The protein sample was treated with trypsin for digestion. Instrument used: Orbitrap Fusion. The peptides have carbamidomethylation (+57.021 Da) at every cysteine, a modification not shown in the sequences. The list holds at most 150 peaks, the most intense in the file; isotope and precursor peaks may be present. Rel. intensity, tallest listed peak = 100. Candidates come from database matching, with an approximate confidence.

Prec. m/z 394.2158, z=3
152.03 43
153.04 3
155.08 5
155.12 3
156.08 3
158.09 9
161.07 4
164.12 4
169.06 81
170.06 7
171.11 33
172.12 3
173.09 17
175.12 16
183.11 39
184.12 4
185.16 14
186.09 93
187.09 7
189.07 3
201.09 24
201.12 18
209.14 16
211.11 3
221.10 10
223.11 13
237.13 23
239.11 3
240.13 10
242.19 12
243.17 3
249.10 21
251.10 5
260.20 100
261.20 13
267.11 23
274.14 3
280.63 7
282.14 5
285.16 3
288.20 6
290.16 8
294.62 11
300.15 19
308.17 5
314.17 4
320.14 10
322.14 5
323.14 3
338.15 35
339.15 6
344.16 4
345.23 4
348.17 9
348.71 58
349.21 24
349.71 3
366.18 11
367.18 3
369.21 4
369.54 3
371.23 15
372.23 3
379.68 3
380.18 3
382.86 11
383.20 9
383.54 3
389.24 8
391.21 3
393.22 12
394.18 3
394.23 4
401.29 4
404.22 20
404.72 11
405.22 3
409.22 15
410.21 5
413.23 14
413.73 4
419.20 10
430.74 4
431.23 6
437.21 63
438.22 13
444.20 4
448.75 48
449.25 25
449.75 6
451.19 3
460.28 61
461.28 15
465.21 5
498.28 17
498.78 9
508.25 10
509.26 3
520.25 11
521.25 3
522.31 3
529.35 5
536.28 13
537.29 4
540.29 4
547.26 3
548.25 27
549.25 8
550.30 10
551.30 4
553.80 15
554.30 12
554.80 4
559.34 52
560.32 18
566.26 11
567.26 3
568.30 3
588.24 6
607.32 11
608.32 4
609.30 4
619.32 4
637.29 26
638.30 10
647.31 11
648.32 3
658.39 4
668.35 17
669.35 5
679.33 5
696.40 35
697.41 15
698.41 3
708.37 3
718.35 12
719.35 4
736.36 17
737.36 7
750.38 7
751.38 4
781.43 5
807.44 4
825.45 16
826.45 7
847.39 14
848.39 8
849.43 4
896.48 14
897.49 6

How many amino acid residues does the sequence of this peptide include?
11 residues.

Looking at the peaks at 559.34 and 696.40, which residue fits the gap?
Taking the difference yields 137.06, in agreement with histidine (H), residue mass 137.06.

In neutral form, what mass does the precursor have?
Evaluating 3 × (m/z − 1.00728) gives 1179.626 Da.

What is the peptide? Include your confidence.
GQVAEHVAELK
Posterior probability: 0.99

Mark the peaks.
a(2) (158.09); b(2)-17 (169.06); b(2)-17 isotope (170.06); internal VA (171.11); internal VA isotope (172.12); internal AE-28 (173.09); b(2) (186.09); b(2) isotope (187.09); internal AE (201.09); internal HV-28 (209.14); internal HV (237.13); internal EH-28 (239.11); y(2)-18 (242.19); y(2)-17 (243.17); internal EH-18 (249.10); y(2) (260.20); y(2) isotope (261.20); internal EH (267.11); internal VAE-18 (282.14); b(3) (285.16); internal VAE (300.15); internal HVA (308.17); internal AEL (314.17); internal AEH-18 (320.14); internal AEH (338.15); internal AEH isotope (339.15); internal EHV-18 (348.17); y(6)(2+) (348.71); y(6)(2+) isotope (349.21); y(6)(2+) 2nd isotope (349.71); internal EHV (366.18); internal EHV isotope (367.18); y(3)-18 (371.23); y(3)-18 isotope (372.23); y(3) (389.24); y(7)-18(2+) (404.22); y(7)-18(2+) isotope (404.72); y(7)-18(2+) 2nd isotope (405.22); y(7)(2+) (413.23); y(7)(2+) isotope (413.73); internal VAEH (437.21); internal VAEH isotope (438.22); y(8)(2+) (448.75); y(8)(2+) isotope (449.25); y(8)(2+) 2nd isotope (449.75); y(4) (460.28); y(4) isotope (461.28); y(9)(2+) (498.28); y(9)(2+) isotope (498.78); y(10)-17(2+) (553.80); y(10)-17(2+) isotope (554.30); y(10)-17(2+) 2nd isotope (554.80); y(5) (559.34); y(6) (696.40); y(6) isotope (697.41); y(6) 2nd isotope (698.41); y(7)-18 (807.44); y(7) (825.45); y(7) isotope (826.45); y(8) (896.48); y(8) isotope (897.49)

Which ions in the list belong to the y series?
y2, y3, y4, y5, y6, y7, y8 and y9.

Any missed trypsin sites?
Zero missed sites.

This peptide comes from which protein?
Bifunctional protein FolD 1/3 (folD1, Q5LNV2, Ruegeria pomeroyi), residues 17 to 27.